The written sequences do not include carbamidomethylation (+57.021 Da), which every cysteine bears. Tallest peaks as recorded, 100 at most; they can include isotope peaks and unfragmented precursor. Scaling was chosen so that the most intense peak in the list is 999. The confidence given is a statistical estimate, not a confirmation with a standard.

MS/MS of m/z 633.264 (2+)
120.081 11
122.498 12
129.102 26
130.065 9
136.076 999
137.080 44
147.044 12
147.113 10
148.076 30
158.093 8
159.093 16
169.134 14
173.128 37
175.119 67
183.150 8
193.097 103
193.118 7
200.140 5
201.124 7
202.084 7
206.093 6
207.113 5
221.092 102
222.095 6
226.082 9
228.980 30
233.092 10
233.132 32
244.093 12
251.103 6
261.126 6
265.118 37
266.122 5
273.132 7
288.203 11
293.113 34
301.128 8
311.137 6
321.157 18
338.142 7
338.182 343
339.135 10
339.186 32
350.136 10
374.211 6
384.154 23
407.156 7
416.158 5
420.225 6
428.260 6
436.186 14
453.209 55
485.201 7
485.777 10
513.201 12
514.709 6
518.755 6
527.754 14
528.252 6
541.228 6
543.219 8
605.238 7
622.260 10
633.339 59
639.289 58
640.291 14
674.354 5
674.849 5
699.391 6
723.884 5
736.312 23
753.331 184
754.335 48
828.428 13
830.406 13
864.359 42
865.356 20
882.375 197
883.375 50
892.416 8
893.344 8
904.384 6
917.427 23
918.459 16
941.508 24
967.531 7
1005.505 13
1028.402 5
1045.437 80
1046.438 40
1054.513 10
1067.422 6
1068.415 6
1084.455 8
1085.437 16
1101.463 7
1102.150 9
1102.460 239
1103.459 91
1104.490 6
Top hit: YGYENWDYR [0.99]
Modifications: none
Elemental formula: C59H72N14O18
Matched intensity: 83%
Bond coverage: 8 of 8
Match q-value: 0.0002
Measured neutral mass: 1264.513 Da
Fragment ions:
y1	175.119
y2	338.182
y3	453.209
y4	639.289
y5	753.331
y6	882.375
y7	1045.437
y8	1102.460
b2	221.092
b3	384.154
b4	513.201
y1-NH3	158.093
y2-NH3	321.157
y3-NH3	436.186
y4-NH3	622.260
y5-NH3	736.312
y6-H2O	864.359
y7-NH3	1028.402
y7-NH3++	514.709
y8-H2O	1084.455
y8-NH3	1085.437
y8-NH3++	543.219
a2	193.097
a4	485.201
internal EN-H2O	226.082
internal EN	244.093
internal YE-CO	265.118
internal NW-CO	273.132
internal YE	293.113
internal NW	301.128
internal GYE	350.136
internal YEN	407.156
internal NWD	416.158
Y immonium	136.076
W immonium	159.093
Y immonium 13C	137.080
b2 13C	222.095
internal YE-CO 13C	266.122
y2 13C	339.186
y4 13C	640.291
y5 13C	754.335
y6-H2O 13C	865.356
y6 13C	883.375
y7 13C	1046.438
y8 13C	1103.459

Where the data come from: Conditions of this sample: organism: Metallosphaera javensis; material: whole cells; treatment: none (host monoculture). Peptides were produced with trypsin as the protease. Spectra from Orbitrap Exploris 480, fragmentation method HCD.